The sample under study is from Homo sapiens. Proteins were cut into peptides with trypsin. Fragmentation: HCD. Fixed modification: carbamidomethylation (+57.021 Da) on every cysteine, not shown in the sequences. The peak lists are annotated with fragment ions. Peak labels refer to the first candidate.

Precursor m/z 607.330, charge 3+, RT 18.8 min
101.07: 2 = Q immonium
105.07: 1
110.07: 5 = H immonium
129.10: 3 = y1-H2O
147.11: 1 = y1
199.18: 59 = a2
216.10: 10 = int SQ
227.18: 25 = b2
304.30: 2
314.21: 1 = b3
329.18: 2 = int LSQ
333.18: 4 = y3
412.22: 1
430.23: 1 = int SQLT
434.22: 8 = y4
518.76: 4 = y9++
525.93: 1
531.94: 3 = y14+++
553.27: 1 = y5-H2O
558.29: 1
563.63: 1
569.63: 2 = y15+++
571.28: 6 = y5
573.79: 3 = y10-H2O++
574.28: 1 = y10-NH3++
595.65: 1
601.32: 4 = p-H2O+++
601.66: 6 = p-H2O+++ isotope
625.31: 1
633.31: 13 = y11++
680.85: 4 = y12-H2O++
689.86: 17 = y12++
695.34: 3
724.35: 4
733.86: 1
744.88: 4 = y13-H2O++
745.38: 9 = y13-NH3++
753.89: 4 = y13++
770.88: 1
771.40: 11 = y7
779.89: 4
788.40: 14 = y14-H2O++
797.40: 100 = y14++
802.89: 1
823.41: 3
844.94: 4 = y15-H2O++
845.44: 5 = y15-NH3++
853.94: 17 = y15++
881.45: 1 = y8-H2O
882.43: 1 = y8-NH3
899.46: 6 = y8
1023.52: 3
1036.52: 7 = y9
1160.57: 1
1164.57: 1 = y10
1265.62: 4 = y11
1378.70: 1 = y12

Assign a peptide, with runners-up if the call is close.
LLSQLTQHQSIHTGEK
Probability correct: 99%
Other possibilities: n/a